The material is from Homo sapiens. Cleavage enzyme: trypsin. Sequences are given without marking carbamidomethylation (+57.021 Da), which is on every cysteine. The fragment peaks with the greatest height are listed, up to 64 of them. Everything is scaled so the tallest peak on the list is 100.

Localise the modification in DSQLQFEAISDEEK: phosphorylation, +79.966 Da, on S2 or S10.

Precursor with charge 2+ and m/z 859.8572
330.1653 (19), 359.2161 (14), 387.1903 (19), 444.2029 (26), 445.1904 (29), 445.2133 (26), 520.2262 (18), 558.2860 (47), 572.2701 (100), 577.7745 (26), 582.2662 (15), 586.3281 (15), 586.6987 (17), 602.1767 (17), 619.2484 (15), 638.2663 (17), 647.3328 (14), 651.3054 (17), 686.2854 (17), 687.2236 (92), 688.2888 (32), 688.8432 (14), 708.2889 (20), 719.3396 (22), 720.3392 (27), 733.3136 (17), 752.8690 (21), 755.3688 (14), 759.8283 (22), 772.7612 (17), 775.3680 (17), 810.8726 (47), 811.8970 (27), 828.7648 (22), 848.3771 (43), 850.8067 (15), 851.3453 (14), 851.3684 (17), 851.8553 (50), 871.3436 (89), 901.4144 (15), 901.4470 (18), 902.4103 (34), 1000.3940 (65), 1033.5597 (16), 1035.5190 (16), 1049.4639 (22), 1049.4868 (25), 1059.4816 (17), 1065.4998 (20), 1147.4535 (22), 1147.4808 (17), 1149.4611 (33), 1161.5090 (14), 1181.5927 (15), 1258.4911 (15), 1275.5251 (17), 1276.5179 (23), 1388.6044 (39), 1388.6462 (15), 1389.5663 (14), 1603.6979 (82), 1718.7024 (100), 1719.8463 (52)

What is seen for b5 at 572.2701, y5 at 687.2236 and y7 at 871.3436 fits S10 and does not fit S2. The location is S10: DSQLQFEAIS[Phospho]DEEK.

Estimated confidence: 99%
Ion assignments: y4 (520.2262) | y5 (687.2236) | y7 (871.3436) | y8 (1000.3940) | y9 (1147.4535) | y10 (1275.5251) | y10(2+) (638.2663) | y11 (1388.6044) | y13 (1603.6979) | b4 (444.2029) | b5 (572.2701) | b6 (719.3396) | b7 (848.3771) | y3-H2O (387.1903) | y8-H3PO4 (902.4103) | y9-H3PO4 (1049.4868) | y10-NH3 (1258.4911) | y11-NH3(2+) (686.2854) | b8-H2O (901.4144) | prec-H3PO4(2+) (810.8726) | prec-NH3(2+) (851.3453) | y10 13C (1276.5179)